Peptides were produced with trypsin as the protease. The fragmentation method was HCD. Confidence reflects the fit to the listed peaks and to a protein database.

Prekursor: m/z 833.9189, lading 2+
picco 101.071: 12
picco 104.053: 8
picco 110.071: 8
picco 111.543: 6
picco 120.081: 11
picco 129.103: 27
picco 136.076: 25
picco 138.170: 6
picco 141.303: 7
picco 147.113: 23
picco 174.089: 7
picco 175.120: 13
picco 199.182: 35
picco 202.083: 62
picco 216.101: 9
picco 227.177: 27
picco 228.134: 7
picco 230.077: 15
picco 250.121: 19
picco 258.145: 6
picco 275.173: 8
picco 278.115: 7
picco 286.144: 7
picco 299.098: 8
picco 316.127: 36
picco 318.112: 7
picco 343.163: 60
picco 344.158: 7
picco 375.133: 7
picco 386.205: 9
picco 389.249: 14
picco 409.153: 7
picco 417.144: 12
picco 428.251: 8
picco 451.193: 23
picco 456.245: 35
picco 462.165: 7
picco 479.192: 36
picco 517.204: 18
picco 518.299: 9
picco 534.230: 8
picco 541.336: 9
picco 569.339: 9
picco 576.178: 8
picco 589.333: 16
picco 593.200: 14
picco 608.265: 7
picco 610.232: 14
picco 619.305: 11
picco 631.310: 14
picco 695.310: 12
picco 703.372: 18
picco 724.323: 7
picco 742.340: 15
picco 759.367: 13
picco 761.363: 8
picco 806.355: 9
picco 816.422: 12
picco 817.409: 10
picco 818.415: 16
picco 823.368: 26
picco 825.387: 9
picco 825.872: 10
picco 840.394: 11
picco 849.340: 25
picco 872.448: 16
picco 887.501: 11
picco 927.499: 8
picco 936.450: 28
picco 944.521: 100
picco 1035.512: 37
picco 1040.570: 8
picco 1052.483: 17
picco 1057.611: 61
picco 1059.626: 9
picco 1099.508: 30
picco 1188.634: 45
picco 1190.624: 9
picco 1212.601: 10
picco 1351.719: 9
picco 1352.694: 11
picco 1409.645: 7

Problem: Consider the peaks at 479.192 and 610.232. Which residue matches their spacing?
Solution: The gap is 131.040, which matches methionine (M), residue mass 131.040.

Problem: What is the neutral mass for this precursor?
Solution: The expression (m/z − 1.00728) × 2 evaluates to 1665.823 Da.

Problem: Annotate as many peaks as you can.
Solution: y1 = 147.113, y3 = 389.249, y4 = 518.299, y5 = 589.333, y6 = 703.372, y8 = 887.501, y9 = 944.521, y10 = 1057.611, y11 = 1188.634, y12 = 1351.719, b2 = 202.083, b3 = 316.127, b4 = 479.192, b5 = 610.232, y1-H2O = 129.103, y9-NH3 = 927.499, y10-NH3 = 1040.570, b3-NH3 = 299.098, b4-NH3 = 462.165, b5-NH3 = 593.200, a2 = 174.089, a4 = 451.193, internal-NYM = 409.153, M immonium = 104.053, Y immonium = 136.076

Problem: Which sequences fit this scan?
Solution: SNNYMIGAINAENKK (prob. 0.99)

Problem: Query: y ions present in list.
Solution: y1, y3, y4, y5, y6, y8, y9, y10, y11 and y12.